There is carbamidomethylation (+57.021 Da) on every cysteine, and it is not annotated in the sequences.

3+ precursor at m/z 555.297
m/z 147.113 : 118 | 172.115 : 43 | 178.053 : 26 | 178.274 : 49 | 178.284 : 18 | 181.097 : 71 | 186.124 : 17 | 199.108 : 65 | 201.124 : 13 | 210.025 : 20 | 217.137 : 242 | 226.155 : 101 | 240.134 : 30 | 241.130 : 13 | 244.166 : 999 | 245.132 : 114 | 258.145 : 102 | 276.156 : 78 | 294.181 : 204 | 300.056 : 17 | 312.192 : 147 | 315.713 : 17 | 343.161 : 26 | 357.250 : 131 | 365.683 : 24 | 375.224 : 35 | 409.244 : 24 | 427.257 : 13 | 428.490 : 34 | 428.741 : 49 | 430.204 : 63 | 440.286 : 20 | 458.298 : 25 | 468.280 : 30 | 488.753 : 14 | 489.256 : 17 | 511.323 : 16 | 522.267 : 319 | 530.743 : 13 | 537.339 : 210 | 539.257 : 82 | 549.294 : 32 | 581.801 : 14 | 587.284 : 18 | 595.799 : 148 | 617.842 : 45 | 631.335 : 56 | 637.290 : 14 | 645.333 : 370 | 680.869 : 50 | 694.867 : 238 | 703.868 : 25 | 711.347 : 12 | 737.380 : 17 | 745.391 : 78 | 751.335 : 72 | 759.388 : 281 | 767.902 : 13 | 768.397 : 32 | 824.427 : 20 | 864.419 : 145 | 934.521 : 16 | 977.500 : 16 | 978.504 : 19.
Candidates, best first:
#1 TRGDGSRFAELVVEK, 99%
PTMs: none; Chemical formula: C71H118N22O24; Calculated mass: 1662.8689 Da; Neutral mass: 1662.869 Da; Order not shown by the fragments: T1-R2, G3-D4, G5-R7, F8-E10
Fragment matches: y1 (147.113) | b2-NH3 (241.130) | y2-H2O (258.145) | y2 (276.156) | b7++ (365.683) | y3 (375.224) | b4 (430.204) | b10-NH3++ (530.743) | b10++ (539.257) | prec-H2O+++ (549.294) | b11-NH3++ (587.284) | b11++ (595.799) | y11++ (617.842) | b12++ (645.333) | b13++ (694.867) | y13++ (703.868) | b14++ (759.388) | y8 (934.521)

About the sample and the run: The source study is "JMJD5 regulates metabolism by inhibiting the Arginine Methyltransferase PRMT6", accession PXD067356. Species listed for the study: Homo sapiens and Mus musculus. The sample: genotype: JMJD5 wild type. Proteins were proteolysed with trypsin. Recorded with HCD fragmentation (instrument: Orbitrap Fusion Lumos).